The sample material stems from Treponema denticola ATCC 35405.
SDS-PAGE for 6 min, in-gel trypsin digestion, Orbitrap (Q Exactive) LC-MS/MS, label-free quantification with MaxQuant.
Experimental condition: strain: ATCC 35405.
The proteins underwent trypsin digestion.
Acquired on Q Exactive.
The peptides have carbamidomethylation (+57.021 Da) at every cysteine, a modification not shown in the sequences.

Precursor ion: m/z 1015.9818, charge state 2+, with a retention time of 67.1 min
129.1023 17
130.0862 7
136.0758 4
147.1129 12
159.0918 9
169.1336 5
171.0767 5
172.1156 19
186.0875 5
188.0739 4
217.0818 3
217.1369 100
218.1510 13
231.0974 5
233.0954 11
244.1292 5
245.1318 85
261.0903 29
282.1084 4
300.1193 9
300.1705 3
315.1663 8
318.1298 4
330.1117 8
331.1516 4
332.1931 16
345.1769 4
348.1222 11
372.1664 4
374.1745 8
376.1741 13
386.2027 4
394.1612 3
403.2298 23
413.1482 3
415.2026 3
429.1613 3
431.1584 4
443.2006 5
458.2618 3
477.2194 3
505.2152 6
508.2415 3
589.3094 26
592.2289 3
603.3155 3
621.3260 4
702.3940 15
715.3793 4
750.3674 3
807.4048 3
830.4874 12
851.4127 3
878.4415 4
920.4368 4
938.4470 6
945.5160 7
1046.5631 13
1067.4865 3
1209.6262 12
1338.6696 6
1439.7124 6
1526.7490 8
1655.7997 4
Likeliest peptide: MLMESTEYTDKLWANAK
Reliability: very high
Competing matches: none
PTMs: none
Molecular formula: C89H139N21O29S2
Theoretical neutral mass: 2029.9489 Da
Precursor error: +0.1 ppm
Species: Treponema denticola
Order not shown by the fragments: M1-L2
Labelled peaks: [(129.1023, "y1-18"), (130.0862, "y1-17"), (136.0758, "Y immonium"), (147.1129, "y1"), (159.0918, "W immonium"), (186.0875, "int(AN)"), (217.0818, "int(ES)"), (217.1369, "a2"), (218.1510, "y2"), (231.0974, "int(TE)"), (233.0954, "int(ME-28)"), (244.1292, "int(DK)"), (245.1318, "b2"), (261.0903, "int(ME)"), (300.1193, "int(EST-18)"), (300.1705, "int(LW)"), (315.1663, "y3-17"), (318.1298, "int(EST)"), (330.1117, "int(MES-18)"), (332.1931, "y3"), (345.1769, "int(TDK)"), (348.1222, "int(MES)"), (372.1664, "int(WAN)"), (374.1745, "int(LME)"), (376.1741, "b3"), (386.2027, "y4-17"), (394.1612, "int(TEY)"), (403.2298, "y4"), (443.2006, "int(WANA)"), (458.2618, "int(TDKL)"), (477.2194, "a4"), (505.2152, "b4"), (508.2415, "int(YTDK)"), (589.3094, "y5"), (702.3940, "y6"), (830.4874, "y7"), (945.5160, "y8"), (1046.5631, "y9"), (1209.6262, "y10"), (1338.6696, "y11"), (1439.7124, "y12"), (1526.7490, "y13"), (1655.7997, "y14")]